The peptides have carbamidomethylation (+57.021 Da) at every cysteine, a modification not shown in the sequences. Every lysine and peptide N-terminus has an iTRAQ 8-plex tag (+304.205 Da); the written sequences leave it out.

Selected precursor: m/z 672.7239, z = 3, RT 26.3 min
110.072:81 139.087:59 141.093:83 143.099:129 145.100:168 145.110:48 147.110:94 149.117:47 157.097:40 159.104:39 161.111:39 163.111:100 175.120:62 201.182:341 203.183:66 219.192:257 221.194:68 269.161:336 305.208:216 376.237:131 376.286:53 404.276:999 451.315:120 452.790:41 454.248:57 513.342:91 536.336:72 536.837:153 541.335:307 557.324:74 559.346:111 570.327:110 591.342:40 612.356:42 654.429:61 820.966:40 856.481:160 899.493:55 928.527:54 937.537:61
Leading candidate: AWGGKDENVK - 90%
Mods: only the fixed ones | Molecular formula: C69[13C]21H146N23[15N]3O25 | Precursor mass error: -3.4 ppm | Matched intensity: 4% | Bond coverage: 3 of 9 | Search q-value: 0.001 | Precursor neutral mass: 2015.150 Da | Order not fixed by the main ion series: W2-D6, E7-V9
Peak identities: 451.315 = y1, 612.356 = b6^2, 820.966 = y9^2

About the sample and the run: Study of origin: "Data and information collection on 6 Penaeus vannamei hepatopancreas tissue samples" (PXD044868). Sample source (organism): Penaeus vannamei. Recorded for this sample: material: hepatopancreas; treatment: white spot syndrome virus infection; time: 12 h post infection. Digestion protease: trypsin. Acquired on Q Exactive HF.